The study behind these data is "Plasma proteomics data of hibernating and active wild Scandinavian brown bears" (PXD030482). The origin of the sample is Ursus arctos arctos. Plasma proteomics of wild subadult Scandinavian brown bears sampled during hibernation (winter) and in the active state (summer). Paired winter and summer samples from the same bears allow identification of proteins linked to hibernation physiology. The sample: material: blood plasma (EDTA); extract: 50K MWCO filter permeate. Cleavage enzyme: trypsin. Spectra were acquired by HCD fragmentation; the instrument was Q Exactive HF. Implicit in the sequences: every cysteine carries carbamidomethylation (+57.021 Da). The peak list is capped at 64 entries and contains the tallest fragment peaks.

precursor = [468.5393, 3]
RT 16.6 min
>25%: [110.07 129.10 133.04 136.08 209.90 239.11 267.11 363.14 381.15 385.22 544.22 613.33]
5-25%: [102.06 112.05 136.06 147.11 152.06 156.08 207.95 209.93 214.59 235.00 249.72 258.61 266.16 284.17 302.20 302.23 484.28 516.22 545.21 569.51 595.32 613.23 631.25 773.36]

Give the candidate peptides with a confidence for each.
1. HENYSCEVTHK	99%

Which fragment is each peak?
imm. E (102.06), imm. H (110.07), y(1)-H2O+ (129.10), imm. C(cam) (133.04), imm. Y (136.08), y(1)+ (147.11), a(2)+ (239.11), y(2)-H2O+ (266.16), b(2)+ (267.11), y(2)+ (284.17), b(3)-H2O+ (363.14), b(3)+ (381.15), y(3)+ (385.22), y(4)+ (484.28), a(4)+ (516.22), b(4)+ (544.22), y(5)-H2O+ (595.32), b(5)-H2O+ (613.23), y(5)+ (613.33), b(5)+ (631.25), y(6)+ (773.36)

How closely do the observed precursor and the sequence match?
Error in ppm: +1.8 (calculated m/z 468.5385).

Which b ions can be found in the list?
b2, b3, b4 and b5.